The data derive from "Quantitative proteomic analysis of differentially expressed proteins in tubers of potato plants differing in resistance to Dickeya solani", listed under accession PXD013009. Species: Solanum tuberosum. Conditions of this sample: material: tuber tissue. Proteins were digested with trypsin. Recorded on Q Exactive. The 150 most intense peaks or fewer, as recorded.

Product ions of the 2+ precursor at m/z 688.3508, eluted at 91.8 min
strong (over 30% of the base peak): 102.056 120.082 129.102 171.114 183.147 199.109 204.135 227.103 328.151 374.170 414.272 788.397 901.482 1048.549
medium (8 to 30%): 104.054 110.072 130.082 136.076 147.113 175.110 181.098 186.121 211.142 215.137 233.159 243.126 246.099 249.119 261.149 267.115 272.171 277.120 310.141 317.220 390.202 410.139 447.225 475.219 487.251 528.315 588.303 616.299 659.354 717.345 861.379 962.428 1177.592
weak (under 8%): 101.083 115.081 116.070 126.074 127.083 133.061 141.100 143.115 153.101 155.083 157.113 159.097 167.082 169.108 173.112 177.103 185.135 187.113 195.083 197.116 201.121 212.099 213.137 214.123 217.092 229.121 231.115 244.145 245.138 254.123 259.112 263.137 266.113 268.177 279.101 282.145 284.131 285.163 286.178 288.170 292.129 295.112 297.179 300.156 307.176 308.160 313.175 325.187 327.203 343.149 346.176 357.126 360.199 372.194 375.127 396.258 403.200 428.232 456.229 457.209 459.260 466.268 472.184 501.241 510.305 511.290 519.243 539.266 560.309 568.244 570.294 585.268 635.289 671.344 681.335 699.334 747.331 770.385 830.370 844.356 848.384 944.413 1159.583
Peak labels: 102.06 E immonium, 104.05 M immonium, 120.08 F immonium, 129.10 y1-H2O, 147.11 y1, 171.11 a2, 181.10 b2-H2O, 199.11 b2, 204.14 y2, 211.14 internal-PI, 227.10 internal-PE, 277.12 internal-EF, 300.16 a3, 310.14 b3-H2O, 317.22 y3, 325.19 internal-NPI, 328.15 b3, 372.19 internal-EFL-H2O, 374.17 internal-PEF, 390.20 internal-EFL, 396.26 y4-H2O, 414.27 y4, 447.23 a4, 456.23 internal-MNPI, 457.21 b4-H2O, 472.18 internal-EMNP, 475.22 b4, 511.29 y5-NH3, 519.24 internal-EFLE, 528.32 y5, 560.31 a5, 570.29 b5-H2O, 588.30 b5, 616.30 internal-PEFLE, 659.35 y6, 699.33 b6-H2O, 717.35 b6, 770.39 y7-H2O, 788.40 y7, 830.37 b7-H2O, 848.38 b7, 901.48 y8, 944.41 b8-H2O, 962.43 b8, 1048.55 y9, 1159.58 y10-H2O, 1177.59 y10
Sequence: TPEFLEMNPIGK
Certainty: 0.99
Mods: none
Chemical formula: C62H98N14O19S
Bonds covered: 10 of 11
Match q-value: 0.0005
Neutral mass: 1374.687 Da